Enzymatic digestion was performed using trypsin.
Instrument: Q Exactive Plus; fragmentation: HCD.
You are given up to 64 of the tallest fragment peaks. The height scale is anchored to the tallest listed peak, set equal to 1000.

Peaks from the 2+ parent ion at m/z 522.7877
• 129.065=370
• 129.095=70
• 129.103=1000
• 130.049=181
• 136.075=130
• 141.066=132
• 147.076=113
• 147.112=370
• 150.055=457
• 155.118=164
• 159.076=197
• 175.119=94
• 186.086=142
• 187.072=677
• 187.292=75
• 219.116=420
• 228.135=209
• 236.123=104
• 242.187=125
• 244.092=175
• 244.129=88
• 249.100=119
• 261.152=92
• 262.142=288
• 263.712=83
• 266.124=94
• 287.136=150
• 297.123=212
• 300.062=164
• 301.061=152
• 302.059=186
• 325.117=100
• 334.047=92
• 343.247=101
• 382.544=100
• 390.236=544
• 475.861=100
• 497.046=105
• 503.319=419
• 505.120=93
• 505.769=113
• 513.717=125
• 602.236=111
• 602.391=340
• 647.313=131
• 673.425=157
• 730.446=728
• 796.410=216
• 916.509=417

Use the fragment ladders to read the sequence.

Neutral mass 1043.561 Da (precursor m/z 522.7877, 2+).

y series, read from the C-terminus, starting from water plus a proton (19.018):
y1 147.112: +128.094 = K
y2 262.142: +115.030 = D
y3 390.236: +128.094 = K
y4 503.319: +113.083 = L/I
y5 602.391: +99.072 = V
y6 673.425: +71.034 = A
y7 730.446: +57.021 = G
y 916.509: +186.063 = a gap that could be W, or A + D, or E + G
Between the last y ion and the whole peptide (MH+): 128.06 = a gap that could be Q, or A + G

b ions in order from the N-terminus, measured from a proton (1.007):
b 129.065: +128.058 = a gap that could be Q, or A + G
b 186.086: +57.021 = G

b 186.086 plus y 730.446 differs from the neutral mass plus two protons by 129.04 = E

Putting the steps together: (128.058 Da)GEGAVLKDK. This is not a full sequence. I and L are not distinguished.

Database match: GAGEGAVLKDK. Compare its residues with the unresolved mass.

GA weighs 128.059, for the gap of 128.058.
Total: 1043.561 Da calculated, 1043.561 Da from the precursor.

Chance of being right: 99%
Assignments:
y1-H2O: 129.103
y7: 730.446
y3: 390.236
y4: 503.319
y9: 916.509
b2: 129.065
y1: 147.112
y5: 602.391
y2: 262.142
b4-H2O: 297.123
int GAV: 228.135
int GEG: 244.092
y6: 673.425
b3: 186.086
y2-H2O: 244.129